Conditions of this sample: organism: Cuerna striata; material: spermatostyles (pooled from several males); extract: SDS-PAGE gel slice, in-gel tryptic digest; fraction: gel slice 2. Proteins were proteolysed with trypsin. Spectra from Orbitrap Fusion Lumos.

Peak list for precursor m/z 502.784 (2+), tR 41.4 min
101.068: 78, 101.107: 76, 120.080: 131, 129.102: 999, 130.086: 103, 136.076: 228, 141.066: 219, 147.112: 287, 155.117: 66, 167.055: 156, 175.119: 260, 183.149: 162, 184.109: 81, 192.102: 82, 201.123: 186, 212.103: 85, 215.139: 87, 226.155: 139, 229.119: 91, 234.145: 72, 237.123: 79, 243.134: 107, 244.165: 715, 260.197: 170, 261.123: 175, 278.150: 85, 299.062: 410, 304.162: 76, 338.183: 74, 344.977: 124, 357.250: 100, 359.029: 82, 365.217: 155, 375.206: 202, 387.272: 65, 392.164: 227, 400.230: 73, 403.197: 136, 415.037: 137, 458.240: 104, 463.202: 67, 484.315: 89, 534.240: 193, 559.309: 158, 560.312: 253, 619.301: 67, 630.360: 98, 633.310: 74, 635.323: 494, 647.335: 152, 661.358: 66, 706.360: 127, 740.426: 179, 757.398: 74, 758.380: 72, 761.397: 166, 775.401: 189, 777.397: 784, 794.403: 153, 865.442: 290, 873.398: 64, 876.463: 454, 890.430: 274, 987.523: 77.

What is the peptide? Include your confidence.
KVAAPYMPK
Confidence: confident

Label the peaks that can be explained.
a1 at 101.107 | y1-H2O at 129.102 | y1-NH3 at 130.086 | immonium Y at 136.076 | y1 at 147.112 | y2-H2O at 226.155 | y2 at 244.165 | y4-NH3^2 at 261.123 | y3 at 375.206 | internal PYM at 392.164 | internal AAPY at 403.197 | internal APYM at 463.202 | b6 at 630.360 | y5 at 635.323 | y6 at 706.360 | b7 at 761.397 | y7 at 777.397 | y8 at 876.463

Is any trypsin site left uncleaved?
Yes: after K1 (1 in all).

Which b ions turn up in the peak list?
b6 and b7.

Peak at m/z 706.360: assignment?
Identity of m/z 706.360: y6 - the last 6 residues (APYMPK), charge 1+.

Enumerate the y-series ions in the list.
y1, y2, y3, y5, y6, y7 and y8.